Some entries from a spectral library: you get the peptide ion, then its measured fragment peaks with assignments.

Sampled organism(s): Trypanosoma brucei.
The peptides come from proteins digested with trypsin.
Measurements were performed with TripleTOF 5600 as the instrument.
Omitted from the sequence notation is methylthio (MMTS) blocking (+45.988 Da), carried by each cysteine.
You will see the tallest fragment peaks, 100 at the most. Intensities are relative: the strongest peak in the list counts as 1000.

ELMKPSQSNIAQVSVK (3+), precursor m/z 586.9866
mz: 129.102, rel: 49, ion: y1-18
mz: 147.114, rel: 15, ion: y1
mz: 197.130, rel: 20
mz: 200.104, rel: 15, ion: int AQ
mz: 202.079, rel: 10, ion: int SN
mz: 215.140, rel: 68, ion: a2
mz: 225.126, rel: 14, ion: b2-18
mz: 243.136, rel: 46, ion: b2
mz: 260.144, rel: 38, ion: int MK
mz: 280.170, rel: 10
mz: 295.143, rel: 25
mz: 299.170, rel: 20, ion: int NIA
mz: 315.175, rel: 13
mz: 330.189, rel: 11
mz: 333.216, rel: 72, ion: y3
mz: 356.166, rel: 69, ion: b3-18
mz: 368.204, rel: 17
mz: 396.218, rel: 14
mz: 432.285, rel: 63, ion: y4
mz: 433.222, rel: 14
mz: 441.250, rel: 17, ion: int KPSQ
mz: 442.220, rel: 21, ion: b8-18^2
mz: 451.227, rel: 12, ion: b8^2
mz: 467.262, rel: 10
mz: 473.277, rel: 12, ion: y9^2
mz: 484.259, rel: 76, ion: b4-18
mz: 485.274, rel: 46
mz: 496.206, rel: 12
mz: 497.199, rel: 14
mz: 514.230, rel: 37, ion: int PSQSN
mz: 528.285, rel: 10, ion: y10-18^2
mz: 541.787, rel: 23
mz: 542.327, rel: 17, ion: y5-18
mz: 543.312, rel: 40, ion: y5-17
mz: 547.278, rel: 13
mz: 548.288, rel: 10
mz: 550.793, rel: 13
mz: 560.340, rel: 192, ion: y5
mz: 569.293, rel: 20
mz: 569.643, rel: 12
mz: 574.974, rel: 12
mz: 575.305, rel: 50
mz: 577.784, rel: 13
mz: 578.287, rel: 23
mz: 582.286, rel: 13, ion: b5-17
mz: 610.287, rel: 16
mz: 614.346, rel: 18, ion: y6-17
mz: 620.831, rel: 19, ion: y12-17^2
mz: 627.317, rel: 12, ion: int PSQSNI
mz: 631.371, rel: 1000, ion: y6
mz: 642.322, rel: 27
mz: 650.340, rel: 15
mz: 667.361, rel: 13
mz: 668.335, rel: 31, ion: b6-18
mz: 685.374, rel: 38
mz: 710.363, rel: 22
mz: 744.460, rel: 133, ion: y7
mz: 745.480, rel: 18
mz: 750.399, rel: 31, ion: y14-17^2
mz: 754.439, rel: 21
mz: 758.907, rel: 126, ion: y14^2
mz: 773.351, rel: 24
mz: 776.398, rel: 21
mz: 778.396, rel: 21
mz: 796.391, rel: 70, ion: b7-18
mz: 814.416, rel: 18, ion: b7
mz: 826.412, rel: 11
mz: 841.467, rel: 12, ion: y8-17
mz: 858.497, rel: 97, ion: y8
mz: 865.427, rel: 27
mz: 874.396, rel: 17
mz: 883.443, rel: 43, ion: b8-18
mz: 886.419, rel: 51
mz: 901.446, rel: 23, ion: b8
mz: 928.510, rel: 30, ion: y9-17
mz: 945.530, rel: 99, ion: y9
mz: 962.433, rel: 15
mz: 973.467, rel: 12
mz: 979.466, rel: 18
mz: 979.469, rel: 22
mz: 980.448, rel: 39
mz: 997.474, rel: 190, ion: b9-18
mz: 997.482, rel: 51
mz: 999.480, rel: 12
mz: 1015.485, rel: 83, ion: b9
mz: 1015.497, rel: 26
mz: 1065.541, rel: 11
mz: 1110.553, rel: 30
mz: 1110.557, rel: 73, ion: b10-18
mz: 1128.566, rel: 46, ion: b10
mz: 1181.608, rel: 16, ion: b11-18
mz: 1240.656, rel: 12, ion: y12-17
mz: 1257.668, rel: 23
mz: 1257.677, rel: 59, ion: y12
mz: 1385.774, rel: 46, ion: y13
mz: 1557.736, rel: 23
mz: 1740.914, rel: 129
mz: 1758.920, rel: 188, ion: precursor
Confidence: 0.99

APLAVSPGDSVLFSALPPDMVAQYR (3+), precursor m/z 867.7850
mz: 120.082, rel: 31, ion: immonium F
mz: 282.183, rel: 13, ion: b3
mz: 330.181, rel: 29
mz: 353.219, rel: 17, ion: b4
mz: 424.291, rel: 12, ion: a5
mz: 452.287, rel: 63, ion: b5
mz: 490.237, rel: 13, ion: y8^2
mz: 537.280, rel: 14, ion: y4
mz: 539.323, rel: 18, ion: b6
mz: 540.244, rel: 13, ion: int PPDMV
mz: 627.841, rel: 26
mz: 628.331, rel: 19
mz: 636.340, rel: 13, ion: y5
mz: 767.386, rel: 44, ion: y6
mz: 785.386, rel: 12
mz: 803.404, rel: 13
mz: 872.415, rel: 22
mz: 877.445, rel: 21, ion: b10-18
mz: 882.410, rel: 34, ion: y7
mz: 895.458, rel: 27, ion: b10
mz: 943.450, rel: 13
mz: 976.506, rel: 28
mz: 976.512, rel: 13, ion: b11-18
mz: 979.468, rel: 80, ion: y8
mz: 994.518, rel: 18
mz: 994.522, rel: 131, ion: b11
mz: 1059.495, rel: 13, ion: y9-17
mz: 1076.520, rel: 1000, ion: y9
mz: 1078.496, rel: 14
mz: 1107.604, rel: 59, ion: b12
mz: 1107.608, rel: 119
mz: 1189.611, rel: 61, ion: y10
mz: 1219.610, rel: 12
mz: 1254.690, rel: 12, ion: b13
mz: 1260.644, rel: 15, ion: y11
mz: 1323.690, rel: 58, ion: b14-18
mz: 1323.699, rel: 24
mz: 1341.699, rel: 19, ion: b14
mz: 1347.670, rel: 16, ion: y12
mz: 1394.734, rel: 86, ion: b15-18
mz: 1394.741, rel: 11
mz: 1412.749, rel: 36, ion: b15
mz: 1494.756, rel: 15, ion: y13
mz: 1525.808, rel: 16, ion: b16
mz: 1525.847, rel: 50
Confidence: 0.99

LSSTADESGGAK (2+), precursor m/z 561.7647
mz: 143.084, rel: 13
mz: 155.118, rel: 19
mz: 161.091, rel: 12, ion: int ST-28
mz: 171.076, rel: 14, ion: int ST-18
mz: 173.129, rel: 77, ion: a2
mz: 183.114, rel: 21, ion: b2-18
mz: 189.088, rel: 16, ion: int ST
mz: 201.124, rel: 159, ion: b2
mz: 242.119, rel: 15
mz: 258.110, rel: 17
mz: 270.145, rel: 84, ion: b3-18
mz: 275.175, rel: 19, ion: y3
mz: 295.085, rel: 20
mz: 332.192, rel: 52, ion: y4
mz: 353.182, rel: 22
mz: 357.136, rel: 19
mz: 371.189, rel: 67, ion: b4-18
mz: 389.206, rel: 25, ion: b4
mz: 409.188, rel: 20, ion: y9-18^2
mz: 419.225, rel: 113, ion: y5
mz: 424.220, rel: 23
mz: 430.689, rel: 19
mz: 442.232, rel: 25, ion: b5-18
mz: 443.698, rel: 76
mz: 452.702, rel: 157, ion: y10-18^2
mz: 460.240, rel: 48, ion: b5
mz: 461.709, rel: 63, ion: y10^2
mz: 487.210, rel: 26
mz: 505.222, rel: 25, ion: y11^2
mz: 530.257, rel: 24, ion: y6-18
mz: 543.753, rel: 250
mz: 548.268, rel: 133, ion: y6
mz: 552.760, rel: 157, ion: precursor-18^2
mz: 575.273, rel: 15, ion: b6
mz: 663.293, rel: 454, ion: y7
mz: 704.298, rel: 10
mz: 734.331, rel: 584, ion: y8
mz: 817.368, rel: 21, ion: y9-18
mz: 835.373, rel: 322, ion: y9
mz: 869.365, rel: 11
mz: 886.379, rel: 49
mz: 904.399, rel: 27, ion: y10-18
mz: 922.410, rel: 1000, ion: y10
mz: 932.396, rel: 10
mz: 973.423, rel: 39
mz: 991.424, rel: 61, ion: y11-18
mz: 1001.417, rel: 12
mz: 1009.443, rel: 539, ion: y11
mz: 1019.409, rel: 27
mz: 1068.495, rel: 32
Confidence: 0.99